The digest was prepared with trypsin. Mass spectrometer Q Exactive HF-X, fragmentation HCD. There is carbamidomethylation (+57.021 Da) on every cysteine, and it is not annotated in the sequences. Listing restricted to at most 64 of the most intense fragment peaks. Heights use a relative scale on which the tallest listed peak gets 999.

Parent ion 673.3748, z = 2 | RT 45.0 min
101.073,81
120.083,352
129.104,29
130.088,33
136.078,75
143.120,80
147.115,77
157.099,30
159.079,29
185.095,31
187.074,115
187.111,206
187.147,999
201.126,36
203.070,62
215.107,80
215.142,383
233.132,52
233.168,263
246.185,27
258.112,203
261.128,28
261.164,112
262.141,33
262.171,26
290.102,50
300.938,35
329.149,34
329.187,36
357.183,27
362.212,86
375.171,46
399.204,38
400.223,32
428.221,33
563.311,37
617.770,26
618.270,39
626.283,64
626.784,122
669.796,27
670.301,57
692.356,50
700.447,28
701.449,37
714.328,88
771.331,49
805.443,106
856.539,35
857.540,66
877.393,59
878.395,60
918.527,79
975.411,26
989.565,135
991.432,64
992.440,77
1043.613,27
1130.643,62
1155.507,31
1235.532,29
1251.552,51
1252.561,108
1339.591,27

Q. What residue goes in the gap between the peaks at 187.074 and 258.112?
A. The residue mass of alanine (A) is 71.037, which matches the gap of 71.038.

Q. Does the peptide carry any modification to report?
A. No, none.

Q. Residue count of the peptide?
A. Its length is 13 residues.

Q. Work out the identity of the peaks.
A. y1 (147.115) | y2 (246.185) | y5 (563.311) | y6 (692.356) | y7 (805.443) | y8 (918.527) | y9 (989.565) | b2 (187.074) | b3 (258.112) | b4 (357.183) | b5 (428.221) | y1-18 (129.104) | y1-17 (130.088) | a2 (159.079) | a4 (329.187) | a5 (400.223)

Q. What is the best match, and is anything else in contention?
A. GEAVAIIETTDVK
Match probability: 99%
Could also be: none close